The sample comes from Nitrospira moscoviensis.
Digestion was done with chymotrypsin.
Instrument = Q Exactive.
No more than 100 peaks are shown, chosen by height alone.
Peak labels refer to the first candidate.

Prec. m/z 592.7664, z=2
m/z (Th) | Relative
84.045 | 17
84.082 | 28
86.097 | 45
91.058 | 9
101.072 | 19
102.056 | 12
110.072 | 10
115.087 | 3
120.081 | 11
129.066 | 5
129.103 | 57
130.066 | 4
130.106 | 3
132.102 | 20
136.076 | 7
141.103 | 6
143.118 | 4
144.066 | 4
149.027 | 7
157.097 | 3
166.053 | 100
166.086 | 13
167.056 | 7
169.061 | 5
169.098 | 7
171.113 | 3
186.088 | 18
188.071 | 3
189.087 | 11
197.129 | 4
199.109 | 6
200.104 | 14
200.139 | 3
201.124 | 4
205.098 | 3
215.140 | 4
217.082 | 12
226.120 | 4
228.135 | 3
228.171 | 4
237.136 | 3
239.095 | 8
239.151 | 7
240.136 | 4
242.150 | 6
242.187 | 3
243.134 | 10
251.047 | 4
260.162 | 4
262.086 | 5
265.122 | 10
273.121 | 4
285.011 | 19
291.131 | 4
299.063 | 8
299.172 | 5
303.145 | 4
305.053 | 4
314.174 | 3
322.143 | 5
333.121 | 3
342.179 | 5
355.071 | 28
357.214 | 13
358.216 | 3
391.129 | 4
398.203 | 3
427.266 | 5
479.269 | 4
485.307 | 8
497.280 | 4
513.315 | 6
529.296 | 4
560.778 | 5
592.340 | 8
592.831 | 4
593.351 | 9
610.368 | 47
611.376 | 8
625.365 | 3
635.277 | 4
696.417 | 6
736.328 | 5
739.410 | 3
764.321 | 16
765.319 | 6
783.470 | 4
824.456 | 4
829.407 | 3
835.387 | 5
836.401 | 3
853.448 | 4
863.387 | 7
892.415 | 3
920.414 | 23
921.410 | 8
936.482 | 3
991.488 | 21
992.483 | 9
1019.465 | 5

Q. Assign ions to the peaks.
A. 166.053: y1, 265.122: y2, 322.143: y3, 635.277: b5, 764.321: b6, 863.387: b7, 920.414: b8, 201.124: y2-CH4SO, 357.214: y4-CH4SO, 303.145: b2-NH3, 736.328: a6, 892.415: a8, 84.045: Imm-E-H2O, 102.056: Imm-E, 136.076: Imm-Y, 167.056: y1 M+1, 358.216: y4-CH4SO M+1, 765.319: b6 M+1, 921.410: b8 M+1

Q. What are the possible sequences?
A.
1. YRGEEEVGVM(ox) [0.99]

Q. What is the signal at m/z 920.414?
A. The ion b8 accounts for m/z 920.414: the first 8 residues (YRGEEEVG), charge 1+.

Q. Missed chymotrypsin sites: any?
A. The number of missed sites is 1: after Y1.

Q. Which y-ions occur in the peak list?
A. y1, y2 and y3.